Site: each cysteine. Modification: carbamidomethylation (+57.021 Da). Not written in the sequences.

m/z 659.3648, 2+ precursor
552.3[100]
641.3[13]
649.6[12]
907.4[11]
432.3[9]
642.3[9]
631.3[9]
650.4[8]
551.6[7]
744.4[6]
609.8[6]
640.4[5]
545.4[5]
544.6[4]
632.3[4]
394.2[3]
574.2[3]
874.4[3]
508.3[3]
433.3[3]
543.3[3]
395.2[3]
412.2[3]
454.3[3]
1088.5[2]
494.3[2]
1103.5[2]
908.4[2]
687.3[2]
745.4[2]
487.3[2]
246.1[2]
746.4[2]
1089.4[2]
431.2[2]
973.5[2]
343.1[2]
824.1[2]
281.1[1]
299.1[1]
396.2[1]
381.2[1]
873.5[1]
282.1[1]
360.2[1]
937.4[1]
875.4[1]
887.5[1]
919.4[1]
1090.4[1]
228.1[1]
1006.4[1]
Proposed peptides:
- VDPVYIHLAER[Label:13C(6)], probability 0.99
Modified residues: a heavy SILAC label on R11; Chemical formula: C54[13C]6H94N16O17; Monoisotopic mass: 1316.7184 Da; Error: -2.6 ppm; Intensity explained: 56%; Cleavages seen: 6 of 10; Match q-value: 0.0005; Organism: Homo sapiens; Order taken from the database: P3-V4, L8-R11
Fragment matches: 494.3 y4 | 631.3 y5 | 744.4 y6 | 907.4 y7 | 454.3 y7^2 | 1103.5 y9 | 552.3 y9^2 | 609.8 y10^2 | 574.2 b5 | 687.3 b6 | 394.2 b4-NH3 | 632.3 y5 iso1 | 745.4 y6 iso1 | 908.4 y7 iso1

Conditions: Sample: Homo sapiens. Recorded for this sample: strain: 293T; material: cell lysate; extract: streptavidin affinity purification. Digest: trypsin. MS instrument: LTQ Orbitrap Velos. Expect fragment mass errors of up to 0.5 m/z.